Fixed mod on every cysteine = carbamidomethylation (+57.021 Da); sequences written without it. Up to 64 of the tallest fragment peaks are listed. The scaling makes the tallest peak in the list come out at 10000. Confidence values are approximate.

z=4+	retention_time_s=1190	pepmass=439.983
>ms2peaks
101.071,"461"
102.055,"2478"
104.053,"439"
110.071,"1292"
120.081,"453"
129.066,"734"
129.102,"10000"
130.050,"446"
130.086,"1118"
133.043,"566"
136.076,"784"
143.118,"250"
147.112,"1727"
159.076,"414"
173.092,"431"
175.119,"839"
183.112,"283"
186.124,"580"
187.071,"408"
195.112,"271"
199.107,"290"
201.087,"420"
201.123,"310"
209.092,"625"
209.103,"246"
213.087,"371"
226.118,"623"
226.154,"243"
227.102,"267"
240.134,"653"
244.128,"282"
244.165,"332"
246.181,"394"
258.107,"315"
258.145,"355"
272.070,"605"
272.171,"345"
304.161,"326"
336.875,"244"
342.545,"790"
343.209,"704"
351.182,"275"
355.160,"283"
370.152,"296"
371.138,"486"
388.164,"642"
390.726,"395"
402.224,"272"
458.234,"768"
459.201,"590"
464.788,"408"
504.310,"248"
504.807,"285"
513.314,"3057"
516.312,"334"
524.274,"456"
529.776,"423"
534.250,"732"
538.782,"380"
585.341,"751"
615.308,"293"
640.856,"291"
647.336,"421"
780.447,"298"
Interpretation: QCVAEGSPQRVNGKVK
Conf.: 90%
Modifications: only the fixed ones | Calculated monoisotopic mass: 1755.9050 Da | Share of listed intensity explained: 55% | Backbone bonds with an ion: 7 of 15 | Protein: Nidogen-1 (NID1, P14543) | Position in protein: 424-439 | Measured neutral mass: 1755.903 Da | Residues whose order the peaks leave open: Q1-V3, G6-S7, Q9-K14
Matched peaks: a1 at 101.071; immonium E at 102.055; y1-H2O at 129.102; y1-NH3 at 130.086; immonium C(cam) at 133.043; y1 at 147.112; y2 at 246.181; int. AEG at 258.107; b2-NH3 at 272.070; y9+++ at 342.545; b3-H2O at 370.152; b3-NH3 at 371.138; b3 at 388.164; b4 at 459.201; y8++ at 464.788; y9++ at 513.314; y11++ at 585.341; y12-H2O++ at 640.856

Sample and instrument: Derived from Homo sapiens. The sample: method: strong cation exchange fractionation; extract: strong cation exchange peptide fraction; fraction: SCX fraction 5. Proteolysis was carried out with trypsin. Method used for fragmentation: HCD.